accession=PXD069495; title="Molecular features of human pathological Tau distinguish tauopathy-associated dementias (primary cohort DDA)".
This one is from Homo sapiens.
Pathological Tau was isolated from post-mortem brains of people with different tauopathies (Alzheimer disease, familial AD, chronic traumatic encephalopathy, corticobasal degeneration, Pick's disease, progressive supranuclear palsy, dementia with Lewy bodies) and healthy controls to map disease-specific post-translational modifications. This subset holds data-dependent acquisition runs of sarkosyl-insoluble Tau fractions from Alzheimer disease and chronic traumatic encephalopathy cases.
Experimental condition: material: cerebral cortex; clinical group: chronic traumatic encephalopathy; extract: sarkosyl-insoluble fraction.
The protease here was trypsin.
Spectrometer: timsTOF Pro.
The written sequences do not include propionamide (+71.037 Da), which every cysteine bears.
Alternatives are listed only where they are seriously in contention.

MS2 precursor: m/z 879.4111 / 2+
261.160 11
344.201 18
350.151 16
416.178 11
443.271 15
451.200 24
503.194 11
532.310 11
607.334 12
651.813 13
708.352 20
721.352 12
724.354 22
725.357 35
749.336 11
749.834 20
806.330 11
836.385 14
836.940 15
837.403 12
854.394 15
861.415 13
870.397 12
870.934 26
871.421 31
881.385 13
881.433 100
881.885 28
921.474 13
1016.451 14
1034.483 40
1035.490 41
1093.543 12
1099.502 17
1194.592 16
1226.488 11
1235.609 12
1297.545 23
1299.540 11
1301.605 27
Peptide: IFTVAQM(ox)DDN(deam)SIQMK
Reliability: about even
Other contenders: IFTVAQM(ox)DDNSIQ(deam)MK [less likely]
The doubt is over which residue is modified.
Neutral mass: 1756.808 Da
Fragment annotation for the leading candidate: y6+ 721.352 | y7+ 836.385 | y10+ 1226.488 | y11+ 1297.545 | y13++ 749.336 | b2+ 261.160 | b5+ 532.310 | b3-H2O+ 344.201 | b4-H2O+ 443.271 | prec-H2O++ 870.397 | y13++ iso1 749.834